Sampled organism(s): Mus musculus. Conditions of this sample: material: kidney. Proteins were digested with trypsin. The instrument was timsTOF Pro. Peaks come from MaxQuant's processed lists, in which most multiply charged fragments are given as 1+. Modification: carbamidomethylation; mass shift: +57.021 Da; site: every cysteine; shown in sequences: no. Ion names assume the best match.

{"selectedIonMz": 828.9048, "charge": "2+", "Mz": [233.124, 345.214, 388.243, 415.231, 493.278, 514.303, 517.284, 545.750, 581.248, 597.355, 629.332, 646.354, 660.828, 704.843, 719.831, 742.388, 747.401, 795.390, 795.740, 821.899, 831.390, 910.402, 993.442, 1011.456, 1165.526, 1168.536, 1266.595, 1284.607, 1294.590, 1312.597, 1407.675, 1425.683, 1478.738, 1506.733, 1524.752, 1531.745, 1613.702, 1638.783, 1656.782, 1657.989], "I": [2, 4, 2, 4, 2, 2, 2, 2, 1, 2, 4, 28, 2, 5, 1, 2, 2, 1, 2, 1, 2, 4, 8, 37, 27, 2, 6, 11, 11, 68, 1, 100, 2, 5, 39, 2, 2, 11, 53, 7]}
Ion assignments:
y3: 345.214
internal PGFI: 415.231
internal PGFIV: 514.303
b9-18^2+: 545.750
b5: 581.248
y6-17: 629.332
y6: 646.354
y7: 747.401
b6: 795.390
b7: 910.402
b8-18: 993.442
b8: 1011.456
b10: 1165.526
a11: 1284.607
b11-18: 1294.590
b11: 1312.597
b12-18: 1407.675
b12: 1425.683
b13-18: 1506.733
b13: 1524.752
Rank 1: HPVSCK[hydroxyisobutyryl]DTPGFIVN (0.90)
Modified residues: hydroxyisobutyrylation on K6; Molecular formula: C73H113N19O23S; Explained intensity: 76%; Backbone bonds with an ion: 8 of 13; Species: Mus musculus; Order not fixed by the main ion series: H1-C5, P9-G10